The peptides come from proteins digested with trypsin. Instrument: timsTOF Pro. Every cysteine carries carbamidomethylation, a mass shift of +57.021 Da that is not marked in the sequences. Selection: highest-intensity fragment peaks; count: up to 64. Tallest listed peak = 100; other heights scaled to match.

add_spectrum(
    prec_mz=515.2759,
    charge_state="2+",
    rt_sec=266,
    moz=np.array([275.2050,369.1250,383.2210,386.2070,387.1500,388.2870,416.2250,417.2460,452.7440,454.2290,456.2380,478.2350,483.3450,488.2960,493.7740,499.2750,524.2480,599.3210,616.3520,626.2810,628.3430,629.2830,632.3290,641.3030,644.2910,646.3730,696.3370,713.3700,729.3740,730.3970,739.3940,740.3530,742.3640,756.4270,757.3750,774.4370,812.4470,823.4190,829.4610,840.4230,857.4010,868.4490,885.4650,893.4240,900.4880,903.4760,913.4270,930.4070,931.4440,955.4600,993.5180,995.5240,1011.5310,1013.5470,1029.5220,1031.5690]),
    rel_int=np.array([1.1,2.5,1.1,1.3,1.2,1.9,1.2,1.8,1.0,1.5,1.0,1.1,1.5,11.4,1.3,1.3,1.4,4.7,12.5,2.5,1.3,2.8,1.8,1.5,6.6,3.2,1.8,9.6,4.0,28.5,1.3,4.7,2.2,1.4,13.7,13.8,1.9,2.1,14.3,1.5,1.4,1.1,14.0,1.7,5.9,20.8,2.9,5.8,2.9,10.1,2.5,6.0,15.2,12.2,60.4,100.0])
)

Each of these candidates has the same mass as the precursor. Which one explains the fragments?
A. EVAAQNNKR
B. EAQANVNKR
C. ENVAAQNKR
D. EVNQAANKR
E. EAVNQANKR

Best fit: E
For the b and y ions, the match counts are 2 for A, 2 for B, 2 for C, 2 for D and 5 for E.

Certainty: high, 99%
Peak annotations:
* 488.30 = y4
* 524.25 = b5-H2O
* 599.32 = y5-NH3
* 616.35 = y5
* 713.37 = y6-NH3
* 730.40 = y6
* 812.45 = y7-NH3
* 829.46 = y7
* 900.49 = y8